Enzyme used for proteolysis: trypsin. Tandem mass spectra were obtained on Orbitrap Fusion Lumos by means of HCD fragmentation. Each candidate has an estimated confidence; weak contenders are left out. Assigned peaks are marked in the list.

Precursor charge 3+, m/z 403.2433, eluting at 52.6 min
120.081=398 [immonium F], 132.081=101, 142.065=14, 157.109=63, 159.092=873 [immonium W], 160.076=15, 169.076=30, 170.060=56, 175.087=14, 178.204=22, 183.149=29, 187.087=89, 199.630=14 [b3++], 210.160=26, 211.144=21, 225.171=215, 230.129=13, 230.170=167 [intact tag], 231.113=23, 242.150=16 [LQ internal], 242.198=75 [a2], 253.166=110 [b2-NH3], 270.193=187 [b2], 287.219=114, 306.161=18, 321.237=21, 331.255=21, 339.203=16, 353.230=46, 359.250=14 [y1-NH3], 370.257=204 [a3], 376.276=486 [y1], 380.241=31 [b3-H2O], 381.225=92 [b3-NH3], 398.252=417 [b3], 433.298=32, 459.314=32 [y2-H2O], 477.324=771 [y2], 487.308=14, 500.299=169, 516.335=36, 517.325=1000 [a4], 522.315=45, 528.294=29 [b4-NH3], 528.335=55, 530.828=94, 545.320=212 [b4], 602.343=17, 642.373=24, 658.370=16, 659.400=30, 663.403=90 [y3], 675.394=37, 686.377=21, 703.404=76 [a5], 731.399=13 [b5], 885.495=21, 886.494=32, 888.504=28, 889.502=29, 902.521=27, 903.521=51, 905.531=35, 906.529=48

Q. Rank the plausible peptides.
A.
1. RLQFWTK[TMT6plex] [98%]

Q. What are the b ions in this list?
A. b2, b3, b4 and b5.

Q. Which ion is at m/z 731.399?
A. Peak at m/z 731.399, assigned b5: the first 5 residues (RLQFW), charge 1+.

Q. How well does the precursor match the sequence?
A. Theoretical m/z = 403.2431, thus error = +0.4 ppm.